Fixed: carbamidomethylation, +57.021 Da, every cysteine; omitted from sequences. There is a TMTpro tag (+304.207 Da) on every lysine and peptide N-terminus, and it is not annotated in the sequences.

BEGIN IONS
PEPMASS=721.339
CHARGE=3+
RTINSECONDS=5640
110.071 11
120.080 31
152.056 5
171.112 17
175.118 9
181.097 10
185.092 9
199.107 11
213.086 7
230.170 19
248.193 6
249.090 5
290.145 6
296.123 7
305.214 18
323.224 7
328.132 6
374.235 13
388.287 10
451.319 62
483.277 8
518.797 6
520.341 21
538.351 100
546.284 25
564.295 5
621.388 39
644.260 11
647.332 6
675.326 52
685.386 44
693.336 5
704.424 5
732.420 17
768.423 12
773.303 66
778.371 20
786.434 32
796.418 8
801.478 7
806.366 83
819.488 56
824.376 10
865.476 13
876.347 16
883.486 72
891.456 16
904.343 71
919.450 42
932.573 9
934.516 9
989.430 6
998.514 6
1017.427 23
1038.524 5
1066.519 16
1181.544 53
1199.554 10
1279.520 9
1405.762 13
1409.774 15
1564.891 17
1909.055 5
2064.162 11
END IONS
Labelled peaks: 451.319 y1, 538.351 y2, 685.386 y3, 786.434 y4, 883.486 y5, 998.514 y6, 644.260 b3, 773.303 b4, 904.343 b5, 1017.427 b6, 1279.520 b8, 520.341 y2-H2O, 621.388 y3-CH4SO, 768.423 y4-H2O, 819.488 y5-CH4SO, 865.476 y5-H2O, 934.516 y6-CH4SO, 564.295 y7-H2O 2+, 546.284 b3-H3PO4, 675.326 b4-H3PO4, 806.366 b5-H3PO4, 919.450 b6-H3PO4, 1066.519 b7-H3PO4, 1181.544 b8-H3PO4, 876.347 a5, 989.430 a6, 171.112 int(PT-CO), 181.097 int(PT-H2O), 185.092 int(DP-CO), 199.107 int(PT), 213.086 int(DP), 249.090 int(TM[Oxidation]), 120.080 immonium F, 305.214 cleaved tag
Likeliest peptide: S[Phospho]GDEMIFDPTM[Oxidation]SK (99%)
Modifications: phosphorylation on S1 and oxidation on M11
Monoisotopic mass: 2160.9970 Da
Cleavages seen: 10 of 12
Taxon: Mus musculus
Precursor neutral mass: 2160.995 Da

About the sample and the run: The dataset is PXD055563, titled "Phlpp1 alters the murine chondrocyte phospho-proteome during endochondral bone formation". In terms of species, the sample is from Mus musculus. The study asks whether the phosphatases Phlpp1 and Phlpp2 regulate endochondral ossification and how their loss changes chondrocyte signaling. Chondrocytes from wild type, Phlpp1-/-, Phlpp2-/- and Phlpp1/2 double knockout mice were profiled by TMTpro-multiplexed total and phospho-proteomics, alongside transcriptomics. Proteins were cut into peptides with trypsin. Instrument used: Orbitrap Fusion Lumos.